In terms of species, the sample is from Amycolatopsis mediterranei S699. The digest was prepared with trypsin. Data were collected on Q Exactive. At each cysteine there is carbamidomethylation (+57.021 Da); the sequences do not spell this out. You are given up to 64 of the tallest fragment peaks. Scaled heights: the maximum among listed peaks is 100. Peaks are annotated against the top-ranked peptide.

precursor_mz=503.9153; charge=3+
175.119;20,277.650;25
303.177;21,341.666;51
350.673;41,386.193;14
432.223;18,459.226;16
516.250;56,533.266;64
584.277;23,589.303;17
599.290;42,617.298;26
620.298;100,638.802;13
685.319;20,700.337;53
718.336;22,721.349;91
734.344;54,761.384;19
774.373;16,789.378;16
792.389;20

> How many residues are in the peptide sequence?
The peptide has 16 residues.

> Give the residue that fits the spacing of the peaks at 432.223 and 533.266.
That is a gap of 101.043, so it matches threonine (T) (residue mass 101.048).

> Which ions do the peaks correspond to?
y1+ +R at 175.119, y3+ +AG at 303.177, y4+ +E at 432.223, y5+ +T at 533.266, y6+ +S at 620.298, y7+ +T at 721.349, y8+ +A at 792.389, b5+ at 459.226, b6+ +G at 516.250, b7+ +T at 617.298, b8+ +T at 718.336, b9+ +A at 789.378, y8-H2O+ at 774.373, b7-H2O+ at 599.290, b8-H2O+ at 700.337, b8-H2O++ at 350.673, b9-H2O++ at 386.193, a7+ at 589.303, a9+ at 761.384

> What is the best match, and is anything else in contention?
RSGASGTTATSTEAGR
Assignment confidence: 99%

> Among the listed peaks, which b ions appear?
b5, b6, b7, b8 and b9.